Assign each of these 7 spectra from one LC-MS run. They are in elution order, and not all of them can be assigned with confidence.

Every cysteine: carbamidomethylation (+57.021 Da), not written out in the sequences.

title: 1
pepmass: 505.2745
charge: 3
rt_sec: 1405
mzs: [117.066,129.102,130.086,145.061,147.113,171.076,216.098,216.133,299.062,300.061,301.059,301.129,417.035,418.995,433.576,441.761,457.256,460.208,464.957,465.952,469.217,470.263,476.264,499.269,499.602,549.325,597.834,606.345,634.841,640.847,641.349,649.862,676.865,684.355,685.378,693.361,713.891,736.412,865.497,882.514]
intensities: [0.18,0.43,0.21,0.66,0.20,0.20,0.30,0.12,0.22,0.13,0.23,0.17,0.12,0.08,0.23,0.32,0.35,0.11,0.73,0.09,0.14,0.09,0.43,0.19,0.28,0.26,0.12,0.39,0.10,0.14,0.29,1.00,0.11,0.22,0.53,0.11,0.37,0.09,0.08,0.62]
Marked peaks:
ion	m/z
y1	147.113
y8	882.514
y8 2+	441.761
y10 2+	549.325
y11 2+	606.345
y12 2+	649.862
y12 3+	433.576
y13 2+	685.378
y13 3+	457.256
y14 2+	713.891
y14 3+	476.264
b2	145.061
b3	216.098
b14 2+	684.355
y1-H2O	129.102
y1-NH3	130.086
y8-NH3	865.497
y11-NH3 2+	597.834
y12-NH3 2+	641.349
y13-NH3 2+	676.865
a2	117.066
parent-H2O 3+	499.269
parent-NH3 3+	499.602
internal-SK	216.133
Match: SGASNSKPNRPSLAK (prob. 0.99)

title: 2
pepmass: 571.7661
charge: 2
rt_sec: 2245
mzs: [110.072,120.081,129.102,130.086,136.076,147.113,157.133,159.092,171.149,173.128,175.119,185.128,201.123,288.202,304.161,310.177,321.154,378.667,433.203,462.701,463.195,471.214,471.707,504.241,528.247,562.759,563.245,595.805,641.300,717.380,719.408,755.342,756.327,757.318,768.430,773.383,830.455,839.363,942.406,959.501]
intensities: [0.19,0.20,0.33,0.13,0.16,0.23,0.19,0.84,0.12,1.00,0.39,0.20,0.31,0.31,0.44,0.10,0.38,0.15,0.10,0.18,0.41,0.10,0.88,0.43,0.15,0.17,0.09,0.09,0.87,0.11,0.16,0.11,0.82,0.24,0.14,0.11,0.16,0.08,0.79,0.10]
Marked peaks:
ion	m/z
y1	175.119
y2	304.161
y3	433.203
y4	504.241
y5	641.300
y5 2+	321.154
y6	756.327
y6 2+	378.667
y7	942.406
y7 2+	471.707
y8 2+	528.247
b2	201.123
b7	839.363
y7-H2O 2+	462.701
y7-NH3 2+	463.195
a2	173.128
parent-H2O 2+	562.759
Imm-H	110.072
Imm-W	159.092
Match: SLWN[+0.9840]HAEER (prob. 0.99)

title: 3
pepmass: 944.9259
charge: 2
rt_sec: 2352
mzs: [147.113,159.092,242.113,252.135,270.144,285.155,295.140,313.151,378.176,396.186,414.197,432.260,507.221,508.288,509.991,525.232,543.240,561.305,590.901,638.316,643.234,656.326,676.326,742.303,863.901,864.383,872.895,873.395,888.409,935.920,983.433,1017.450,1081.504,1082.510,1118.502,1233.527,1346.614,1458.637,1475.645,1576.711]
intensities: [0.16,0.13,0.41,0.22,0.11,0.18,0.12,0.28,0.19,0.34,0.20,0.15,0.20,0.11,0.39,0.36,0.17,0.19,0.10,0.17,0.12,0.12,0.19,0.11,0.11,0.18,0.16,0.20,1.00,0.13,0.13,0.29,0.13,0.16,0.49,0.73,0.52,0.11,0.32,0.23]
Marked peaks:
ion	m/z
y1	147.113
y3	432.260
y4	561.305
y5	676.326
y7	888.409
y8	1017.450
y9	1118.502
y10	1233.527
y11	1346.614
y12	1475.645
y13	1576.711
y15 2+	872.895
b3	242.113
b4	313.151
b5	414.197
b6	543.240
b7	656.326
y12-NH3	1458.637
y15-H2O 2+	863.901
y15-NH3 2+	864.383
b4-H2O	295.140
b5-H2O	396.186
b6-H2O	525.232
b7-H2O	638.316
b10-H2O	983.433
a4	285.155
parent-H2O 2+	935.920
internal-PAT-H2O	252.135
internal-PAT	270.144
internal-PDDEW	643.234
internal-PDDEWV	742.303
Imm-W	159.092
y15 2+ M+1	873.395
Match: SGPATELDTEPDDEWVK (prob. 0.99)

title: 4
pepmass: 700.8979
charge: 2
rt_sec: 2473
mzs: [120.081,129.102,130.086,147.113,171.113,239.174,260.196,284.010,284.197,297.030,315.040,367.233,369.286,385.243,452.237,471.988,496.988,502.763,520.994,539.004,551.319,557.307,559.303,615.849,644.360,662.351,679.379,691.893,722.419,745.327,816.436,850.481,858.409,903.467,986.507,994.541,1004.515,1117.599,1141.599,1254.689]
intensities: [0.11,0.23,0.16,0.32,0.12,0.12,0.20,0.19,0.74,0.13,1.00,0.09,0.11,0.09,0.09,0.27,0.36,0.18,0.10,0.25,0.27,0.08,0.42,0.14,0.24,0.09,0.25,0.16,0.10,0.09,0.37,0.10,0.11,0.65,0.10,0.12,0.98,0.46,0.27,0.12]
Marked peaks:
ion	m/z
y1	147.113
y2	260.196
y5	551.319
y6	679.379
y7	816.436
y8	903.467
y8 2+	452.237
y9	1004.515
y9 2+	502.763
y10	1117.599
y10 2+	559.303
y11 2+	615.849
y12 2+	644.360
b2	171.113
b3	284.197
b7	722.419
b8	850.481
b11	1141.599
b12	1254.689
y1-H2O	129.102
y1-NH3	130.086
y6-NH3	662.351
y9-H2O	986.507
parent-H2O 2+	691.893
internal-GILT	385.243
Imm-F	120.081
Match: LGILTSHQSGFLK (prob. 0.99)

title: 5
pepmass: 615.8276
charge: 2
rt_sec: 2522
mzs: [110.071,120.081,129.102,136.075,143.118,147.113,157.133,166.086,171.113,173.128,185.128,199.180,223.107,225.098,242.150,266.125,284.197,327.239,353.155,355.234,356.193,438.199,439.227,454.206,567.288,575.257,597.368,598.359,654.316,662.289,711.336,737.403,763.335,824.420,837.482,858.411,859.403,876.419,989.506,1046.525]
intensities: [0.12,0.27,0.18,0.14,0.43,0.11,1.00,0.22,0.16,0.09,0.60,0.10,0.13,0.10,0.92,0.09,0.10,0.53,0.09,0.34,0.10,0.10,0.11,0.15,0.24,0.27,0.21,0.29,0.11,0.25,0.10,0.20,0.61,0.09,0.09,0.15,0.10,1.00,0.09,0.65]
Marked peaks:
ion	m/z
y1	166.086
y2	223.107
y4	438.199
y5	575.257
y6	662.289
y7	763.335
y8	876.419
y9	989.506
y10	1046.525
b2	185.128
b3	242.150
b4	355.234
y8-H2O	858.411
a2	157.133
a4	327.239
internal-LG-CO	143.118
internal-LG	171.113
internal-SH	225.098
internal-HQ	266.125
internal-LGI	284.197
internal-SHQ	353.155
internal-LTSH	439.227
internal-TSHQ	454.206
Imm-H	110.071
Imm-F	120.081
Match: ALGILTSHQSGF (prob. 0.99)

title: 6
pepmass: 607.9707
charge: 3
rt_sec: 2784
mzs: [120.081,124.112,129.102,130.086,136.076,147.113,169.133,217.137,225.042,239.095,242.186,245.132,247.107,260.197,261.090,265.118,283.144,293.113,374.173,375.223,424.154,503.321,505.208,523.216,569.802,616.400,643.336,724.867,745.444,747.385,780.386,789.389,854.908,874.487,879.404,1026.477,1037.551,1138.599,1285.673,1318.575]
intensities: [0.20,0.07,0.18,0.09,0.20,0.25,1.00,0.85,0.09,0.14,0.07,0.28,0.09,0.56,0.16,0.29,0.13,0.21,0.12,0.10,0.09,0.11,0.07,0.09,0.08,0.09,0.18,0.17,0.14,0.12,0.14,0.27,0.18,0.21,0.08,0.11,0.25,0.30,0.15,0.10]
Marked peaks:
ion	m/z
y1	147.113
y2	260.197
y3	375.223
y4	503.321
y5	616.400
y6	745.444
y7	874.487
y8	1037.551
y9	1138.599
y9 2+	569.802
y10	1285.673
y10 2+	643.336
y11 2+	724.867
y12 2+	789.389
y13 2+	854.908
b2	245.132
b3	374.173
y1-H2O	129.102
y1-NH3	130.086
y2-H2O	242.186
y12-H2O 2+	780.386
a2	217.137
internal-TY-H2O	247.107
internal-ME	261.090
internal-TY	265.118
internal-EY	293.113
internal-MEY	424.154
Imm-F	120.081
Imm-Y	136.076
Match: LMEYFTYEELKDIK (prob. 0.99)

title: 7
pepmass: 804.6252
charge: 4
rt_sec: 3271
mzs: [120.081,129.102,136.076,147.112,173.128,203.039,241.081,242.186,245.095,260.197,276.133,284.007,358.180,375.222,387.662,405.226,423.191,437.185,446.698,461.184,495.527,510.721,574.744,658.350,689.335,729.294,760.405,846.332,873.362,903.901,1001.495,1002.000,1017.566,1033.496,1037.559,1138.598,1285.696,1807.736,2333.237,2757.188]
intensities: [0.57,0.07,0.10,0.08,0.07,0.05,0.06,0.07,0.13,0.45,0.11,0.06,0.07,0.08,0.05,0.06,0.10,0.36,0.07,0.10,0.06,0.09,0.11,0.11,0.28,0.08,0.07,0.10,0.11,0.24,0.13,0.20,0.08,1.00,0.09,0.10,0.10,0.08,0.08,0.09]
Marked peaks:
ion	m/z
y1	147.112
y2	260.197
y3	375.222
y8	1037.559
y9	1138.598
y16 2+	1033.496
y16 3+	689.335
y1-H2O	129.102
y2-H2O	242.186
y16-CH4SO 2+	1001.495
internal-FQ	276.133
Imm-F	120.081
Imm-Y	136.076
y16-CH4SO 2+ M+1	1002.000
Match: MKEEEEVFQPMLM[+15.9949]EYFTYEELKDIK (prob. 0.50) or MKEEEEVFQPM[+15.9949]LMEYFTYEELKDIK (prob. 0.35)
The doubt is over which residue is modified.

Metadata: The analysed material came from Homo sapiens. Note that fragmentation was by HCD.